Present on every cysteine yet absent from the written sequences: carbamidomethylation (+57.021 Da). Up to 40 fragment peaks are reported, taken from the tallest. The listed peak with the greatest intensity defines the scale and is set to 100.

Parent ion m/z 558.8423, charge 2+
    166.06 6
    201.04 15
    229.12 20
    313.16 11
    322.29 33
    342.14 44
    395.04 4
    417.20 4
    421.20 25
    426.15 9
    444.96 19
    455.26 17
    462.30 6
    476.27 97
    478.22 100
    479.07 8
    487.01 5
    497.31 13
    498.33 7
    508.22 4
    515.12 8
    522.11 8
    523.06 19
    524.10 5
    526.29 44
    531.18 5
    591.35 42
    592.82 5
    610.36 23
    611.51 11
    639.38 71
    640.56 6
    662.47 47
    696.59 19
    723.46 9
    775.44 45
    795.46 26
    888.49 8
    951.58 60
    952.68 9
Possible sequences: {"DLILALGVRF": 0.99}
Mods: none
Molecular formula: C53H89N13O13
Error: -0.2 ppm
Bond coverage: 8 of 9
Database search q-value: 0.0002
Organism: Schizosaccharomyces pombe
Precursor neutral mass: 1115.670 Da
Fragment annotation: y1 166.06 | a2 201.04 | b2 229.12 | y2 322.29 | b3 342.14 | y3 421.20 | y8^2 444.96 | b4 455.26 | b9^2 476.27 | y4 478.22 | y4 isotope 479.07 | b5-H2O 508.22 | b5 526.29 | y5 591.35 | b6 639.38 | b6 isotope 640.56 | y6 662.47 | y7 775.44 | b8 795.46 | y8 888.49 | b9 951.58 | b9 isotope 952.68

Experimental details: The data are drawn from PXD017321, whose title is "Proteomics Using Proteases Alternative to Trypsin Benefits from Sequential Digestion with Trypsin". The sample was sourced from Schizosaccharomyces pombe OY26. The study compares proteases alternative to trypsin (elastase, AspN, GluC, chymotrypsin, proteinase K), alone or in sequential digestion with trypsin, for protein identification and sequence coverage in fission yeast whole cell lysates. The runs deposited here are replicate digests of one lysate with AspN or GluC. Conditions of this sample: strain: oy26; material: whole cell lysate; extract: in-gel digest with AspN. Proteins were digested with Asp-N. Note that the data were acquired on LTQ Orbitrap Elite with CID fragmentation. The fragment scans are low resolution (about ±0.5 m/z).